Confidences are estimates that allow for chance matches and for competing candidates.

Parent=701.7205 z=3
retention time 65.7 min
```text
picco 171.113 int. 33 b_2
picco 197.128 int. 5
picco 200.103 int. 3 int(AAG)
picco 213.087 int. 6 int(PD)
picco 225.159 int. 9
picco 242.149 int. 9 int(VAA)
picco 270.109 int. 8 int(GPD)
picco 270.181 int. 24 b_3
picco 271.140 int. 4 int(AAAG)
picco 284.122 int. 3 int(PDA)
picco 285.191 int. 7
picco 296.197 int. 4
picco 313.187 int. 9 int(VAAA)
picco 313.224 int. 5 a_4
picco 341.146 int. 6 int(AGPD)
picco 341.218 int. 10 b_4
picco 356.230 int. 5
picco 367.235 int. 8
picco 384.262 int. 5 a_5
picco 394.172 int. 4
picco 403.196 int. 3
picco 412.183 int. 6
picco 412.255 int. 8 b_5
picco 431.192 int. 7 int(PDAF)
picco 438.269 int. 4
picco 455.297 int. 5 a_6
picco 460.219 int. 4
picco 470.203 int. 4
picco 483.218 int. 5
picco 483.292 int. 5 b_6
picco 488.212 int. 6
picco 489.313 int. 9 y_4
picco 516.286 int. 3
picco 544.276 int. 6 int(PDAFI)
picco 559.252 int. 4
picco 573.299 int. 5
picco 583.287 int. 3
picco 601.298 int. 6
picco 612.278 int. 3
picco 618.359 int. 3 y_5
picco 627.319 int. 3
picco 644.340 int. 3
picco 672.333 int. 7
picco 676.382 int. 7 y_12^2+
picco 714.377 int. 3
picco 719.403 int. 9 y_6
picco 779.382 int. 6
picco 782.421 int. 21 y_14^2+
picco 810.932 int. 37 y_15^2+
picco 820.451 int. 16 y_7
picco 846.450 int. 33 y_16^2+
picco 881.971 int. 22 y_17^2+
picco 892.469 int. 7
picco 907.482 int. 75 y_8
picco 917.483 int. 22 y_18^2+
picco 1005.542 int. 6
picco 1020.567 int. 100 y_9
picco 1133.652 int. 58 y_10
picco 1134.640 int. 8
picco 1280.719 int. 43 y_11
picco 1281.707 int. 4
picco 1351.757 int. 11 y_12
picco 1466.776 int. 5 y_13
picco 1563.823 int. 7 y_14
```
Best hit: GLVAAAGPDAFIISTTESVRK
Estimated probability: 99%
PTMs: none
Theoretical neutral mass: 2102.1372 Da
Matched intensity: 82%
Bonds covered: 16 of 20
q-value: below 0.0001
Taxon: Sordaria macrospora

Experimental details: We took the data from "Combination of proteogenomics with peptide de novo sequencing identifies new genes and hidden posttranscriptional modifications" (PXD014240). The sample is from Sordaria macrospora. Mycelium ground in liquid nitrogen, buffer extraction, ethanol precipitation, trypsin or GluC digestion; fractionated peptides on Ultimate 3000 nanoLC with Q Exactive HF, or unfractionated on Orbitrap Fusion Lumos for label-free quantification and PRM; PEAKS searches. Sample conditions: strain: R19027 (wild type); genotype: wild type; genome: PRJNA391581; material: mycelium; time: 7 days; medium: BMM liquid medium; method: trypsin digestion, pH 8. Digestion was done with trypsin.